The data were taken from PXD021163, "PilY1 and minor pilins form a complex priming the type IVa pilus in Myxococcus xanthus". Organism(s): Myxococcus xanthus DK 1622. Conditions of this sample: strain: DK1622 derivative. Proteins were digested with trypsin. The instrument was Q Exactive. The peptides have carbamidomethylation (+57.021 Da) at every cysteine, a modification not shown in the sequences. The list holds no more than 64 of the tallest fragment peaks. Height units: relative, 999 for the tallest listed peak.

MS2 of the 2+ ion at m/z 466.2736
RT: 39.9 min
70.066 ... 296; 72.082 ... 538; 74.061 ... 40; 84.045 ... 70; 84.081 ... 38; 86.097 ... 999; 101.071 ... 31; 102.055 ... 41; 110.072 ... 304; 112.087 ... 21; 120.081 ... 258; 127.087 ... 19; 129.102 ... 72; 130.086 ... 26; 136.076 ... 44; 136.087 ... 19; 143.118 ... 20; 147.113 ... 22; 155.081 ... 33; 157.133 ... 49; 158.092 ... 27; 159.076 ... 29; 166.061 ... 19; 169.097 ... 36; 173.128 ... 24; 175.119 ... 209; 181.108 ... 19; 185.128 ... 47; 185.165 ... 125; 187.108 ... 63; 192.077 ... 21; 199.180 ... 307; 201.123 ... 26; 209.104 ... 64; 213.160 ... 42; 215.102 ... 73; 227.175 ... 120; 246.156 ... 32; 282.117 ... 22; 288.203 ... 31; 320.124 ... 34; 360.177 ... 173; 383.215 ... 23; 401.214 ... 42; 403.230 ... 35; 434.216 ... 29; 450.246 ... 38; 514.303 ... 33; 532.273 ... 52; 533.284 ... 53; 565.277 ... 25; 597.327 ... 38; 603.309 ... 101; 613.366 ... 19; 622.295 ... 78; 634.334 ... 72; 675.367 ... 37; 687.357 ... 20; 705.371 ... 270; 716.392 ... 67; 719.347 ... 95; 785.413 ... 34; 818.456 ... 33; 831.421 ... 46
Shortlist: {"LLATVCVR": "very high"}
Modified residues: only the fixed ones
Monoisotopic mass: 930.5321 Da
Intensity explained: 51%
Bond coverage: 6 of 7
From protein: DNA-directed DNA polymerase (holA, Q1D8K5)
Location: 431-438
Species: Myxococcus xanthus
Precursor neutral mass: 930.533 Da
Order not shown by the fragments: C6-V7
Peak labels:
72.082  imm. V
74.061  imm. T
86.097  imm. L/I
112.087  imm. R-NH3
157.133  int. LA-CO
158.092  y1-NH3
173.128  int. TV-CO
175.119  y1
185.128  int. LA
199.180  a2
201.123  int. TV
227.175  b2
401.214  y7-NH3(2+)
434.216  y3
533.284  y4
634.334  y5
687.357  y6-H2O
705.371  y6
818.456  y7
Another precursor seems to contribute: VDLAEIDR (2+), giving b2 215.102, y3 403.230, y4 532.273, y5 603.309, y6 716.392, y7 831.421